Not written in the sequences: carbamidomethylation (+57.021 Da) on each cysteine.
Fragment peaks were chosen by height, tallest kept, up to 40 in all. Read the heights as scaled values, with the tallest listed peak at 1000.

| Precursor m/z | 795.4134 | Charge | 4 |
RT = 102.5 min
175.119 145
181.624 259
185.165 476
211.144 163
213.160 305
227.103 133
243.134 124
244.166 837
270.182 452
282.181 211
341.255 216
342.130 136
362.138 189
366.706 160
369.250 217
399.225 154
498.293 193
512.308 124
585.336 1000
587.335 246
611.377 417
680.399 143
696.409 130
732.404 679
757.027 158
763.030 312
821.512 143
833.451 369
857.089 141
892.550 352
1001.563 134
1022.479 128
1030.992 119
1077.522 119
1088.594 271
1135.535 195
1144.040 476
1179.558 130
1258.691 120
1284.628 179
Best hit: VIGVLEPLAPEDYTKLEFSDETFGANVPK (good, 90%)
Modifications: none | Elemental formula: C146H224N32O47 | Theoretical neutral mass: 3177.6122 Da | Cleavages seen: 12 of 28 | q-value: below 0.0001 | Organism: Cricetulus griseus | Precursor neutral mass: 3177.624 Da
Annotated peaks: 185.165 = a2 | 211.144 = internal PL | 213.160 = b2 | 227.103 = internal EP | 243.134 = internal LE | 244.166 = y2 | 270.182 = b3 | 282.181 = internal PLA | 341.255 = a4 | 342.130 = internal PED | 366.706 = y7²⁺ | 369.250 = b4 | 399.225 = internal GVLE | 585.336 = y6 | 611.377 = b6 | 732.404 = y7 | 763.030 = y20³⁺ | 821.512 = b8 | 833.451 = y8 | 892.550 = b9 | 1022.479 = y18-NH3²⁺ | 1030.992 = y18²⁺ | 1077.522 = y10 | 1135.535 = y20-NH3²⁺ | 1144.040 = y20²⁺ | 1179.558 = y21²⁺ | 1284.628 = y23²⁺

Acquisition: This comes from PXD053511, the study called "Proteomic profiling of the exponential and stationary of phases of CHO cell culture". The sample was sourced from Cricetulus griseus. The sample: strain: CHO-K1GS (non-antibody producing); material: cell pellet; medium: CD FortiCHO with 4 mM L-glutamine; treatment: cycloheximide before harvest; dose: 100 µg/ml for 5 min; time: 96 h (exponential phase). The protease here was trypsin. Instrument = Orbitrap Eclipse; fragmentation = HCD.